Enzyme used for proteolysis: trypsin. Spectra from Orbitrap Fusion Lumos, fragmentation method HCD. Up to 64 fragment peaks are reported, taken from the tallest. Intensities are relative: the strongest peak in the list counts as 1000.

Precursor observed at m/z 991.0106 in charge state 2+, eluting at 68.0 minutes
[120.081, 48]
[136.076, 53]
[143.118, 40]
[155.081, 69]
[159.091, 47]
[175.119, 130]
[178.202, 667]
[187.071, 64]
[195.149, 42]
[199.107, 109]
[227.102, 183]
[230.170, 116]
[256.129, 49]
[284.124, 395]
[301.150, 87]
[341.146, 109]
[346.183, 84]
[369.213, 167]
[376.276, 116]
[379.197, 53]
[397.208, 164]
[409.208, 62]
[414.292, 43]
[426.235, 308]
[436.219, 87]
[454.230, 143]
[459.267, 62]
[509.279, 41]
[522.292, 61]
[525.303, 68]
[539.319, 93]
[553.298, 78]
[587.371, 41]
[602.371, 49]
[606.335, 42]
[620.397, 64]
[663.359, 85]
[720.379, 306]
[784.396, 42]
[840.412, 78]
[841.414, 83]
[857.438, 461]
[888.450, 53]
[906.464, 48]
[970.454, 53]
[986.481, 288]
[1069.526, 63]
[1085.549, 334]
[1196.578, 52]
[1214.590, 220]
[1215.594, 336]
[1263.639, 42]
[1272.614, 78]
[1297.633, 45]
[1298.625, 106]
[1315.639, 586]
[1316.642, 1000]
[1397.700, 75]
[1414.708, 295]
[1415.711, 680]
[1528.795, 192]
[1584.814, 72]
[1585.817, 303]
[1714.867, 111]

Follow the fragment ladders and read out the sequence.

A precursor at m/z 991.0106 with charge 2+ means a neutral mass of 1980.007 Da.

y series (read from the C-terminus; start 19.018, water plus a proton):
y1 175.119: +156.101 = R
y3 346.183: +171.064 = a gap that could be G + N
y4 459.267: +113.084 = L/I
y5 606.335: +147.068 = F
y6 663.359: +57.024 = G
y7 720.379: +57.020 = G
y8 857.438: +137.059 = H
y9 986.481: +129.043 = E
y10 1085.549: +99.068 = V
y11 1214.590: +129.041 = E
y12 1315.639: +101.049 = T
y13 1414.708: +99.069 = V
y15 1584.814: +170.106 = a gap that could be A + V, or G + L/I
From: last y ion; to: whole peptide (MH+); difference: 396.20 = an unread stretch

b series, read from the N-terminus, beginning at a proton (1.007):
b ion 397.208: +396.201 = an unread stretch
b ion 454.230: +57.022 = G

Between the cleavages of b 454.230 and y 1414.708, by the precursor mass: 113.08 = L/I

Reading, N- to C-terminus: [396.201 Da]GLVTEVEHGGFL[171.064 Da]R (unresolved stretches are given as masses). Any L could be I.

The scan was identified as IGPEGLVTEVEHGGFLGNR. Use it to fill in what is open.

The gap of 396.201 is IGPE, calculated 396.201.
The gap of 171.064 is GN, calculated 171.064.
The peptide's calculated mass is 1980.006 Da.

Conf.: 99%
Fragment ions: [(120.081, "F immonium"), (143.118, "a2"), (175.119, "y1"), (284.124, "int. GPE"), (341.146, "int. GPEG"), (346.183, "y3"), (369.213, "a4"), (379.197, "b4-H2O"), (397.208, "b4"), (426.235, "a5"), (436.219, "b5-H2O"), (454.230, "b5"), (459.267, "y4"), (606.335, "y5"), (663.359, "y6"), (720.379, "y7"), (784.396, "y15-NH3++"), (840.412, "y8-NH3"), (841.414, "y8-NH3 isotope"), (857.438, "y8"), (986.481, "y9"), (1085.549, "y10"), (1196.578, "y11-H2O"), (1214.590, "y11"), (1297.633, "y12-H2O"), (1315.639, "y12"), (1414.708, "y13"), (1584.814, "y15")]